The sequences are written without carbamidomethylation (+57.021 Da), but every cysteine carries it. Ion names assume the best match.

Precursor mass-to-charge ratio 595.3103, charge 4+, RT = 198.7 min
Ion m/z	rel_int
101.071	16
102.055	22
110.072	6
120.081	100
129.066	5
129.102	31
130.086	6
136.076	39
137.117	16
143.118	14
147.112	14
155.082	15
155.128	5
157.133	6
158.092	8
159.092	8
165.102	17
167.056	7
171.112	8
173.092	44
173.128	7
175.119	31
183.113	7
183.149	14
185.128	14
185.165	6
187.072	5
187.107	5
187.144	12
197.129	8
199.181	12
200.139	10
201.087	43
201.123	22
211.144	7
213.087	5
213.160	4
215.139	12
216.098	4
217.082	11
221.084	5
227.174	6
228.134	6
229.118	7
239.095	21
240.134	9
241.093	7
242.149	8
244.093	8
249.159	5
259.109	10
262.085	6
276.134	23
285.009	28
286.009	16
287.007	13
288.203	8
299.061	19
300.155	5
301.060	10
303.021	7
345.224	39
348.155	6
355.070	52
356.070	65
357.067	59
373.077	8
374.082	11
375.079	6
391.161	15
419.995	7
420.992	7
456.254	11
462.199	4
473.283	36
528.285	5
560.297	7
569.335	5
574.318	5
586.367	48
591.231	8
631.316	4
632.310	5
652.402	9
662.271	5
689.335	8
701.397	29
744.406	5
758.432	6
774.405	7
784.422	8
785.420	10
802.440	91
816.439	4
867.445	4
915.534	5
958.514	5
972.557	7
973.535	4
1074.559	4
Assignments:
y1 +R: 175.119
y2 +L: 288.203
y3 +G: 345.224
y4 +Q: 473.283
y5 +L: 586.367
y6 +D: 701.397
y7 +T: 802.440
y8 +I: 915.534
y10(2+) +M[Oxidation]G: 560.297
b2 +AE: 201.087
b3 +F: 348.155
b6 +QDA: 662.271
y1-17: 158.092
y4-17: 456.254
y5-17: 569.335
y7-17: 785.420
a2: 173.092
int(DAL): 300.155
int(FQD): 391.161
int(FQDA): 462.199
imm. Q: 101.071
imm. E: 102.055
imm. F: 120.081
Peptide matches:
1) AEFQDALEKLNM[Oxidation]GITDLQGLR - almost certain
Modifications: oxidation on M12 | Elemental formula: C102H168N28O35S | Theoretical neutral mass: 2377.1948 Da | Mass error: +7.3 ppm | Matched intensity: 40% | Backbone bonds with an ion: 12 of 20 | Neutral mass: 2377.212 Da | Stretches of unproven order: A1-E2, Q4-A6, L7-N11, M12-G13

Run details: The sample comes from Homo sapiens. Experimental condition: material: breast tumour tissue (FFPE) spiked with super-SILAC mix. The enzyme used for digestion was trypsin. Precursors were fragmented using HCD.